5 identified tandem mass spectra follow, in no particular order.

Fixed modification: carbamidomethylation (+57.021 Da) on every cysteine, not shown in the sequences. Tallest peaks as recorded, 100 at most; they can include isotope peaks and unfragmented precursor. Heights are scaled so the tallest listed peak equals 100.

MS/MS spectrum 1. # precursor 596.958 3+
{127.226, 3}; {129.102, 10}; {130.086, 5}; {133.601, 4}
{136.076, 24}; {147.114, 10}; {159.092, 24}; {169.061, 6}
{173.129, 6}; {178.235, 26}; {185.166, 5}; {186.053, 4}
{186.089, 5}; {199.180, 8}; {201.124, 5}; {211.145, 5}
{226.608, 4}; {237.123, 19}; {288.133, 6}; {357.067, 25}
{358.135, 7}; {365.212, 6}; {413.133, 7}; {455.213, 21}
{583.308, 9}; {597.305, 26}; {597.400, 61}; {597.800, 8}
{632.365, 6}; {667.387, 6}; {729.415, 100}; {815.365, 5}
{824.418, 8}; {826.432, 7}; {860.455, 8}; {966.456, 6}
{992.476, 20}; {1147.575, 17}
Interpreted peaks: y(1)+ (147.114) | y(5)+ (632.365) | y(6)+ (729.415) | y(6)++ (365.212) | y(7)+ (860.455) | y(9)+ (1147.575) | b(2)+ (186.089) | y(1)-H2O+ (129.102) | y(1)-NH3+ (130.086) | b(2)-NH3+ (169.061) | VT-CO internal (173.129) | VT internal (201.124) | PL internal (211.145) | QDN internal (358.135) | PLED internal (455.213) | PLEDK internal (583.308) | immonium W (159.092)
Best candidate: GQDNQVTWMPLEDKK
Certainty: fairly confident
Other candidates: none close
Explained intensity: 47%

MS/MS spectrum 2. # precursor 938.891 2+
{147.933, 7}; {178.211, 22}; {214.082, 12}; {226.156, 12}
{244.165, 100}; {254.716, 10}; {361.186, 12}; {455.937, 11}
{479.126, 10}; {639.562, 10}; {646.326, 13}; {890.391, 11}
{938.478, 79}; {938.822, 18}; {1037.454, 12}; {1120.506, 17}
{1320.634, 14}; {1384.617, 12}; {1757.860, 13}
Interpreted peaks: y(2)+ (244.165) | y(5)+ (646.326) | y(7)+ (890.391) | y(8)+ (1037.454) | y(11)+ (1384.617) | y(2)-H2O+ (226.156) | b(3)-H2O+ (214.082)
Best candidate: GSSTCSLM[Oxidation]FEDCEIPK
Certainty: fairly confident
Other candidates: none close
Explained intensity: 43%

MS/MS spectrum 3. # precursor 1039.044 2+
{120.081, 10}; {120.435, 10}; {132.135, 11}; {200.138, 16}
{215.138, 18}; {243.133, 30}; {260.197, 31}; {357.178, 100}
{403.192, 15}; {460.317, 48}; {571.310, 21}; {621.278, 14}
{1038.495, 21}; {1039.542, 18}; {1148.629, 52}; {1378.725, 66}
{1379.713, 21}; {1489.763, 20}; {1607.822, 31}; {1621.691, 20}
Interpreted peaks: y(2)+ (260.197) | y(4)+ (460.317) | y(10)+ (1148.629) | y(12)+ (1378.725) | y(14)+ (1607.822) | b(2)+ (243.133) | b(3)+ (357.178) | b(5)+ (571.310) | y(13)-NH3+ (1489.763) | a(2)+ (215.138) | immonium F (120.081)
Best candidate: IENLTQTEGQNEFISILK
Certainty: fairly confident
Other candidates: none close
Explained intensity: 75%

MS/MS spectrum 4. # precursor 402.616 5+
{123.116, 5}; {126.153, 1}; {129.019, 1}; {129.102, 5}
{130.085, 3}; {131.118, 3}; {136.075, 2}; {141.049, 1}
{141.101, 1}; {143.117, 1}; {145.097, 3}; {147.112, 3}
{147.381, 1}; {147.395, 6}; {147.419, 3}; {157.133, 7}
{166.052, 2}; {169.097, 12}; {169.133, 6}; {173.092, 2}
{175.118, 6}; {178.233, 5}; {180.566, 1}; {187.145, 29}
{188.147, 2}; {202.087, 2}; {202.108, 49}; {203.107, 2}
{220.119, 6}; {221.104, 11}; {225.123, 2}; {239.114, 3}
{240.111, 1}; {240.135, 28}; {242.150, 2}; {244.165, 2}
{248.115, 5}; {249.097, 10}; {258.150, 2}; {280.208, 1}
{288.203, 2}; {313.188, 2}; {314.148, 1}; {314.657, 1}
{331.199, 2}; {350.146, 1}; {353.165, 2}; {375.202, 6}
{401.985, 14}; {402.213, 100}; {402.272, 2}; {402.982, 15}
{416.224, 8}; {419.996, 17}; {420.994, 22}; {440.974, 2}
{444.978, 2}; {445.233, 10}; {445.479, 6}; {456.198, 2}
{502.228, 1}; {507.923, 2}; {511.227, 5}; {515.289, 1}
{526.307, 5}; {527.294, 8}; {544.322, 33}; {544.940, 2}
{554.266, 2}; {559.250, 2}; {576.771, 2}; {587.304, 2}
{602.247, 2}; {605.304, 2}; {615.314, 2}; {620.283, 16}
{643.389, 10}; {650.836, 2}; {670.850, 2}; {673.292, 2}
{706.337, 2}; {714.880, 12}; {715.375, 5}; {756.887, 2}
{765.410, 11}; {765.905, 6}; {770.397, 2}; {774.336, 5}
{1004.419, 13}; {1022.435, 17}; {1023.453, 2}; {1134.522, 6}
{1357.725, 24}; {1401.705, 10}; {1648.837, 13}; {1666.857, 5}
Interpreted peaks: y(1)+ (147.112) | y(3)+ (331.199) | y(5)+ (544.322) | y(6)+ (643.389) | y(12)+ (1357.725) | y(13)++ (714.880) | y(14)++ (765.410) | y(15)+ (1666.857) | y(1)-H2O+ (129.102) | y(1)-NH3+ (130.085) | y(3)-H2O+ (313.188) | y(5)-H2O+ (526.307) | y(5)-NH3+ (527.294) | y(12)-NH3++ (670.850) | y(14)-NH3++ (756.887) | y(15)-H2O+ (1648.837) | a(2)+ (187.145) | a(2)+ M+1 (188.147) | y(13)++ M+1 (715.375) | y(14)++ M+1 (765.905)
Best candidate: TLQHTASDRENLVGRPSK
Certainty: fairly confident
Other candidates: none close
Explained intensity: 26%

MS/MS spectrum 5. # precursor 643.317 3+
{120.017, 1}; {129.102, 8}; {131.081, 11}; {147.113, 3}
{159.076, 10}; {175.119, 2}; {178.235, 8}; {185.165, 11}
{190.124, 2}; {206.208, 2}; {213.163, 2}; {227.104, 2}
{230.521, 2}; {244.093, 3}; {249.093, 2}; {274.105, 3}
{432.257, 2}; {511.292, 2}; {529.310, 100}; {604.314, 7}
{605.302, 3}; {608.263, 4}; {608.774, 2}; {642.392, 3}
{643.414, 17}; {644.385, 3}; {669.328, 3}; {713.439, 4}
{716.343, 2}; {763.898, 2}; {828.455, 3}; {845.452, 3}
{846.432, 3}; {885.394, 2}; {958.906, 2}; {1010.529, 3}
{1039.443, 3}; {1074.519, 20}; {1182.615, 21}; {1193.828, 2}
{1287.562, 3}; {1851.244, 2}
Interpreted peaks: y(1)+ (175.119) | y(4)+ (432.257) | y(5)+ (529.310) | y(7)+ (713.439) | y(8)+ (828.455) | y(11)+ (1182.615) | y(14)++ (763.898) | b(2)+ (159.076) | b(3)+ (274.105) | b(11)++ (608.263) | y(5)-H2O+ (511.292) | a(2)+ (131.081) | PE internal (227.104) | DQ internal (244.093)
Best candidate: SADQSEKPEQDAIPAVSR
Certainty: confident
Other candidates: none close
Explained intensity: 57%

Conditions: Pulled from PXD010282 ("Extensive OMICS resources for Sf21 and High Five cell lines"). Species in the dataset: Spodoptera frugiperda and Trichoplusia ni. The digesting enzyme was trypsin. Processing: isotope clusters collapsed and converted to charge 1; other peaks left as measured.